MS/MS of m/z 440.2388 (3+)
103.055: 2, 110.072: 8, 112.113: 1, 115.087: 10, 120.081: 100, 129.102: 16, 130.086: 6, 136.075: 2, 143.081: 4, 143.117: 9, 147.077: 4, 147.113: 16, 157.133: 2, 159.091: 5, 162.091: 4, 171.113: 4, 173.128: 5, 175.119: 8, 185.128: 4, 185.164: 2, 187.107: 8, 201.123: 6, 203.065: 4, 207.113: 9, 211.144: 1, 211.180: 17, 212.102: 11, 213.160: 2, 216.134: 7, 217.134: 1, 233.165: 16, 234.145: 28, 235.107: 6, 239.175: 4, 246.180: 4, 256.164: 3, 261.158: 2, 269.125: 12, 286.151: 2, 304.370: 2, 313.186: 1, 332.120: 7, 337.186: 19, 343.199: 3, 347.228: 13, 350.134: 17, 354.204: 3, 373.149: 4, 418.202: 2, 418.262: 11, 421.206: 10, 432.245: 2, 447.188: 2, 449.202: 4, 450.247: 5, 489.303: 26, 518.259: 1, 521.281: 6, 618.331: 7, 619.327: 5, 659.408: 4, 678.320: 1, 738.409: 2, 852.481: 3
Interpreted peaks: 147.113 y1 +K | 234.145 y2 +S | 347.228 y3 +L | 418.262 y4 +A | 489.303 y5 +A | 659.408 y7 +GL | 235.107 b2 +FS | 350.134 b3 +D | 449.202 b4 +V | 129.102 y1-H2O | 130.086 y1-NH3 | 216.134 y2-H2O | 201.123 y4-NH3++ | 332.120 b3-H2O | 207.113 a2 | 421.206 a4 | 115.087 internal AA-CO | 143.081 internal AA | 143.117 internal GL-CO | 157.133 internal LA-CO | 171.113 internal GL | 185.128 internal LA | 203.065 internal SD | 212.102 internal PN | 256.164 internal LAA | 269.125 internal PNG | 313.186 internal GLAA | 343.199 internal AALS | 120.081 Imm-F
Shortlist:
1. FSDVPNGLAALSK	0.99
PTMs: none
Elemental formula: C59H95N15O19
Monoisotopic mass: 1317.6929 Da
Precursor mass error: +1.3 ppm
Explained intensity: 69%
Cleavages seen: 9 of 12

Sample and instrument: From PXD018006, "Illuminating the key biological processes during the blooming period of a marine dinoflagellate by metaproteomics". The sample comes from Prorocentrum donghaiense. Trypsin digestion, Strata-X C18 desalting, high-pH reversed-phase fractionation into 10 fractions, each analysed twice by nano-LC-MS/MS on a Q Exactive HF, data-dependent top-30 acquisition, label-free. Recorded for this sample: material: cells (field phytoplankton); setting: coastal sea, dinoflagellate bloom area; extract: tryptic peptides, high-pH reversed-phase fraction. The proteins underwent trypsin digestion. Fragmentation: HCD; instrument: Q Exactive HF.